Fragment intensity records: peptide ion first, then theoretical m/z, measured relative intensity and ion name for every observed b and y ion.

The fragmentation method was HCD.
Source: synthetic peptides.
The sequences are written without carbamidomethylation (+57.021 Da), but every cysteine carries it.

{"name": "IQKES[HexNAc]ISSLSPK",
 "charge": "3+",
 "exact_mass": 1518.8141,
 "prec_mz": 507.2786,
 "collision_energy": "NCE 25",
 "mz_values": [147.113, 242.150, 244.166, 331.198, 370.245, 444.282, 499.287, 531.314, 618.346, 639.843, 703.872, 731.430],
 "intensity_values": [2, 100, 33, 21, 11, 2, 24, 11, 32, 12, 6, 9],
 "label": ["y1", "b2", "y2", "y3", "b3", "y4", "b4", "y5", "y6", "y10 2+", "y11 2+", "y7"]}

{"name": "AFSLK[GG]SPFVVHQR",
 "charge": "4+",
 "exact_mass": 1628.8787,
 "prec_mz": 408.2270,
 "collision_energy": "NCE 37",
 "mz_values": [175.119, 219.113, 220.622, 270.156, 294.836, 303.178, 306.145, 319.690, 393.224, 440.236, 441.751, 442.254, 485.267, 539.305, 638.373, 785.442, 882.494, 969.526],
 "intensity_values": [33, 23, 19, 10, 4, 23, 6, 3, 9, 73, 25, 18, 10, 100, 71, 46, 46, 21],
 "label": ["y1", "b2", "y3 2+", "y4 2+", "y7 3+", "y2", "b3", "y5 2+", "y6 2+", "y3", "y7 2+", "y10 3+", "y8 2+", "y4", "y5", "y6", "y7", "y8"]}

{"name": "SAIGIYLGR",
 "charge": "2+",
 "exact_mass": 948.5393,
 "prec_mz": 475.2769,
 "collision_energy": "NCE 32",
 "mz_values": [159.076, 175.119, 232.140, 272.160, 329.182, 345.224, 396.242, 508.288, 621.372, 678.393, 791.477],
 "intensity_values": [14, 12, 4, 3, 6, 8, 1, 35, 15, 100, 20],
 "label": ["b2", "y1", "y2", "b3", "b4", "y3", "y7 2+", "y4", "y5", "y6", "y7"]}

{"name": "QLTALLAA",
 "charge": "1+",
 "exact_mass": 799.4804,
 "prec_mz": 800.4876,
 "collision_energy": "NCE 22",
 "mz_values": [242.150, 274.176, 343.198, 387.260, 414.235, 458.297, 527.319, 559.345, 640.403, 711.440],
 "intensity_values": [4, 1, 4, 2, 17, 4, 64, 7, 100, 90],
 "label": ["b2", "y3", "b3", "y4", "b4", "y5", "b5", "y6", "b6", "b7"]}

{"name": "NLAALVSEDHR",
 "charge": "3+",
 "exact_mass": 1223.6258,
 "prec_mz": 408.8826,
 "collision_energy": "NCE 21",
 "mz_values": [156.593, 175.119, 228.134, 299.171, 312.178, 322.143, 370.208, 371.678, 427.205, 428.220, 463.738, 483.293, 499.257, 555.799, 556.247, 643.279, 742.348, 855.432],
 "intensity_values": [1, 2, 23, 7, 13, 11, 3, 29, 5, 26, 33, 2, 100, 9, 4, 47, 23, 5],
 "label": ["y2 2+", "y1", "b2", "b3", "y2", "y5 2+", "b4", "y6 2+", "y3", "y7 2+", "y8 2+", "b5", "y9 2+", "y10 2+", "y4", "y5", "y6", "y7"]}

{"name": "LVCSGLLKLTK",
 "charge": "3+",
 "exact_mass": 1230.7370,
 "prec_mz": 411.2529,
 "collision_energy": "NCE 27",
 "mz_values": [147.113, 213.160, 248.160, 361.245, 386.768, 430.284, 489.340, 510.300, 517.244, 559.834, 602.424, 715.508, 772.529, 859.561, 1019.592],
 "intensity_values": [8, 12, 9, 7, 2, 9, 8, 100, 1, 25, 10, 3, 14, 17, 2],
 "label": ["y1", "b2", "y2", "y3", "y7 2+", "y8 2+", "y4", "y9 2+", "b5", "y10 2+", "y5", "y6", "y7", "y8", "y9"]}

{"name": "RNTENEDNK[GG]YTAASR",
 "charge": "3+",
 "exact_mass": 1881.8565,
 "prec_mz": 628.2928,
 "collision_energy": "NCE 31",
 "mz_values": [175.119, 262.151, 271.151, 333.188, 334.672, 372.199, 372.667, 404.225, 455.741, 501.242, 505.273, 512.762, 570.276, 608.271, 615.284, 634.797, 668.336, 689.803, 691.818, 740.327, 744.327, 859.354, 910.474, 973.397, 1024.517, 1139.544],
 "intensity_values": [5, 8, 3, 14, 1, 3, 1, 30, 13, 13, 86, 10, 3, 26, 15, 1, 100, 4, 1, 2, 14, 23, 6, 16, 2, 1],
 "label": ["y1", "y2", "b2", "y3", "y6 2+", "b3", "b6 2+", "y4", "y7 2+", "b4", "y5", "y8 2+", "y9 2+", "b9 2+", "b5", "y10 2+", "y6", "b10 2+", "y11 2+", "b11 2+", "b6", "b7", "y7", "b8", "y8", "y9"]}

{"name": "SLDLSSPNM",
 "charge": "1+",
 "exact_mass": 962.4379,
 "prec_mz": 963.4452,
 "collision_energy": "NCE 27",
 "mz_values": [201.123, 264.101, 316.150, 361.154, 429.234, 448.186, 516.266, 535.218, 603.298, 648.302, 814.394],
 "intensity_values": [4, 9, 20, 100, 8, 28, 4, 4, 6, 2, 2],
 "label": ["b2", "y2", "b3", "y3", "b4", "y4", "b5", "y5", "b6", "y6", "b8"]}

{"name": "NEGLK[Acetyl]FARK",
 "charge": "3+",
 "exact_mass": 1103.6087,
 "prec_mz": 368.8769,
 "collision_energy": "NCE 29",
 "mz_values": [147.113, 187.629, 244.093, 261.163, 303.214, 346.216, 374.251, 402.758, 431.269, 495.790, 521.319, 691.425, 804.509],
 "intensity_values": [7, 4, 5, 32, 8, 100, 34, 33, 31, 3, 75, 35, 1],
 "label": ["y1", "y3 2+", "b2", "y4 2+", "y2", "y5 2+", "y3", "y6 2+", "y7 2+", "y8 2+", "y4", "y5", "y6"]}

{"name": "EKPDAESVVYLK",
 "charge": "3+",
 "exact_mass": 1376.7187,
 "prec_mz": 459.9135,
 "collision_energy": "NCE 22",
 "mz_values": [147.113, 258.145, 260.197, 261.668, 311.202, 335.656, 354.718, 379.172, 423.260, 470.225, 478.240, 522.329, 541.262, 560.798, 621.397, 624.845, 670.304, 708.429, 757.336, 837.472, 856.405],
 "intensity_values": [8, 1, 9, 12, 8, 4, 11, 3, 39, 2, 2, 100, 7, 7, 27, 1, 9, 58, 13, 3, 5],
 "label": ["y1", "b2", "y2", "y4 2+", "y5 2+", "b6 2+", "y6 2+", "b7 2+", "y3", "b4", "b9 2+", "y4", "b5", "y10 2+", "y5", "y11 2+", "b6", "y6", "b7", "y7", "b8"]}

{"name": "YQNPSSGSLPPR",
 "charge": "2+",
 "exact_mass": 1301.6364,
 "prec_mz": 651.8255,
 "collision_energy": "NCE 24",
 "mz_values": [292.129, 369.224, 406.172, 449.243, 482.309, 506.265, 570.294, 626.362, 713.394, 800.426, 897.479, 934.427, 1011.522],
 "intensity_values": [77, 39, 36, 13, 4, 30, 5, 13, 6, 5, 100, 11, 82],
 "label": ["b2", "y3", "b3", "y9 2+", "y4", "y10 2+", "y11 2+", "y6", "y7", "y8", "y9", "b9", "y10"]}

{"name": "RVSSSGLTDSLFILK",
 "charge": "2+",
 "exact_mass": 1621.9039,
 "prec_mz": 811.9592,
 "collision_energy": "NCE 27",
 "mz_values": [147.113, 260.197, 343.209, 373.281, 430.241, 495.746, 517.273, 520.349, 552.288, 625.822, 682.364, 687.378, 720.465, 738.906, 788.426, 903.453, 990.485, 1103.569, 1250.638, 1363.722, 1476.806],
 "intensity_values": [58, 100, 5, 35, 6, 18, 4, 23, 35, 79, 52, 12, 52, 7, 6, 64, 25, 67, 97, 81, 41],
 "label": ["y1", "y2", "b3", "y3", "b4", "b10 2+", "b5", "y4", "b11 2+", "b12 2+", "b13 2+", "b7", "y6", "b14 2+", "b8", "b9", "b10", "b11", "b12", "b13", "b14"]}

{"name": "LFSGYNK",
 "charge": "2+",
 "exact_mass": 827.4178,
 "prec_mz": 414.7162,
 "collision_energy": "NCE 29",
 "mz_values": [147.113, 261.156, 424.219, 481.241, 568.273, 715.341],
 "intensity_values": [6, 40, 9, 14, 100, 41],
 "label": ["y1", "y2", "y3", "y4", "y5", "y6"]}

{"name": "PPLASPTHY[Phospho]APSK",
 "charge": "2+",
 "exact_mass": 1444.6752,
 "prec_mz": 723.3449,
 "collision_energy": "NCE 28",
 "mz_values": [147.113, 308.197, 331.198, 379.234, 402.235, 466.266, 522.731, 558.250, 626.292, 645.264, 650.292, 674.818, 980.424, 1044.455, 1067.456, 1115.492, 1138.493],
 "intensity_values": [13, 7, 100, 27, 21, 24, 10, 44, 9, 11, 12, 93, 41, 13, 29, 88, 24],
 "label": ["y1", "b3", "y3", "b4", "y4", "b5", "b9 2+", "b10 2+", "y11 2+", "y5", "b12 2+", "y12 2+", "y8", "b9", "y9", "b10", "y10"]}